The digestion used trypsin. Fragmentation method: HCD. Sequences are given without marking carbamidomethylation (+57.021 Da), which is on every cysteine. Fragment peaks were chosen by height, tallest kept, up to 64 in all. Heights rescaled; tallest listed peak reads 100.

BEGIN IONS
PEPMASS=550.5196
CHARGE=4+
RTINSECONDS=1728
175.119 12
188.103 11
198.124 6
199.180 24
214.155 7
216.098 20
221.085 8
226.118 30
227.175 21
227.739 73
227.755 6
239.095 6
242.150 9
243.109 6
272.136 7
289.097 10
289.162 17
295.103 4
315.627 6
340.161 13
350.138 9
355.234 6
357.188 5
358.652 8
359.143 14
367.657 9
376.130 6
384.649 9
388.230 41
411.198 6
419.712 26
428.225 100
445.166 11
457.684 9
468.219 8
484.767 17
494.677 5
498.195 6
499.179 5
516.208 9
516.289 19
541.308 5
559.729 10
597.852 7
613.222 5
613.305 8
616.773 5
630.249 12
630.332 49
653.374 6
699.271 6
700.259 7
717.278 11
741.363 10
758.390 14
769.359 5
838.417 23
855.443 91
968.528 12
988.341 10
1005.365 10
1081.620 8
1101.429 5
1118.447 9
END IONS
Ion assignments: y(1) (175.12) | y(2) (289.16) | y(3) (388.23) | y(4) (516.29) | y(5) (630.33) | y(6) (758.39) | y(7) (855.44) | y(7)++ (428.23) | y(8) (968.53) | y(8)++ (484.77) | y(9) (1081.62) | y(9)++ (541.31) | y(10)++ (597.85) | b(2) (216.10) | b(4) (445.17) | b(5) (516.21) | b(6) (630.25) | b(7) (717.28) | b(9) (1005.37) | b(10) (1118.45) | y(2)-NH3 (272.14) | y(5)-NH3 (613.31) | y(6)-NH3 (741.36) | y(7)-NH3 (838.42) | y(7)-NH3++ (419.71) | b(5)-H2O (498.20) | b(5)-NH3 (499.18) | b(6)-NH3 (613.22) | b(7)-H2O (699.27) | b(7)-NH3 (700.26) | b(9)-NH3 (988.34) | b(10)-NH3 (1101.43) | a(2) (188.10) | internal PQ-CO (198.12) | internal II-CO (199.18) | internal QI-CO (214.16) | internal PQ (226.12) | internal II (227.18) | internal QI (242.15) | internal QN (243.11) | internal CQ (289.10) | internal PQN (340.16) | internal QII (355.23) | internal SCQ (376.13) | internal PQNQ (468.22)
Matches: {"NTNDANSCQIIIPQNQVNR": "99%"}
Mods: only the fixed ones
Molecular formula: C88H147N31O33S
Calculated mass: 2198.0498 Da
Precursor mass error: -0.2 ppm
Matched intensity: 79%
Stretches of unproven order: N1-T2, N3-D4, C8-Q9